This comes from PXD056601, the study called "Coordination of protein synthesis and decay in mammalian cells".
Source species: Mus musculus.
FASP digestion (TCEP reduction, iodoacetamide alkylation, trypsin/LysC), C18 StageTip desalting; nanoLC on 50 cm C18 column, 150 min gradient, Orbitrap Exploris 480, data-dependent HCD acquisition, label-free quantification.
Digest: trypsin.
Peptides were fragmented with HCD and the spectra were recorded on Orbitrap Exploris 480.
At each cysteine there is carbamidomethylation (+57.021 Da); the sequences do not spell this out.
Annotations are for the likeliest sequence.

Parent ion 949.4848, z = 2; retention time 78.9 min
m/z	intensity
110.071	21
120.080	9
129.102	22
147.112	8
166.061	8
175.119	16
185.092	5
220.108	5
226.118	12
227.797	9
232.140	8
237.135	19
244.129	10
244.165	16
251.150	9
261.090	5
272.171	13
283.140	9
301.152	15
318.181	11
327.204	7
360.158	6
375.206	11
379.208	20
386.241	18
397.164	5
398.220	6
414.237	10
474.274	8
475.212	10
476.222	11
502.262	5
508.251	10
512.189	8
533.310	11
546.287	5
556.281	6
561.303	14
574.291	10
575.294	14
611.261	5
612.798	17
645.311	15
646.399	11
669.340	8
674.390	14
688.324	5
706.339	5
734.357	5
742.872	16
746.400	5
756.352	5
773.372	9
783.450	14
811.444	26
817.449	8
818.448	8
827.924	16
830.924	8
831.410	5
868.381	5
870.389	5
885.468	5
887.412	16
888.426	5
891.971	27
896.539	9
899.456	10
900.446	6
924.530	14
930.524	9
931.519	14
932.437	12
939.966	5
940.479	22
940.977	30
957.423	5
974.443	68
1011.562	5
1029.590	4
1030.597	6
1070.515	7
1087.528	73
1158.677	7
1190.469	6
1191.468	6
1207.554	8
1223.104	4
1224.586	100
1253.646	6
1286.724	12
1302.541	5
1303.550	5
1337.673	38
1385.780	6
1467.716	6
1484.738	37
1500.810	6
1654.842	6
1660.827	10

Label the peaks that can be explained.
110.071 immonium H, 120.080 immonium F, 175.119 y1, 226.118 b2-H2O, 232.140 y2, 244.129 b2, 251.150 internal LH, 283.140 b3-H2O, 301.152 b3, 318.181 internal GIF, 379.208 y3, 386.241 a4, 398.220 internal FLH, 414.237 b4, 508.251 y4, 533.310 a5, 561.303 b5, 612.798 y10++, 645.311 y5, 669.340 y11++, 674.390 b6, 734.357 y12-NH3++, 742.872 y12++, 773.372 y6, 783.450 a7, 811.444 b7, 827.924 y14++, 870.389 y7-NH3, 887.412 y7, 891.971 y15++, 896.539 a8, 924.530 b8, 940.479 prec-H2O++, 940.977 prec-NH3++, 957.423 y8-NH3, 974.443 y8, 1011.562 b9, 1087.528 y9, 1207.554 y10-NH3, 1224.586 y10, 1337.673 y11, 1467.716 y12-NH3, 1484.738 y12, 1654.842 y14

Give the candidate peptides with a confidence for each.
DKGIFLHLSNQHEFGR (99%)

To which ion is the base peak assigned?
Peak m/z 1224.586 -> y10: the last 10 residues (HLSNQHEFGR), charge 1+.

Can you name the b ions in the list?
b2, b3, b4, b5, b6, b7, b8 and b9.

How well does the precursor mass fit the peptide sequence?
The computed m/z is 949.4870; the error is therefore -2.3 ppm.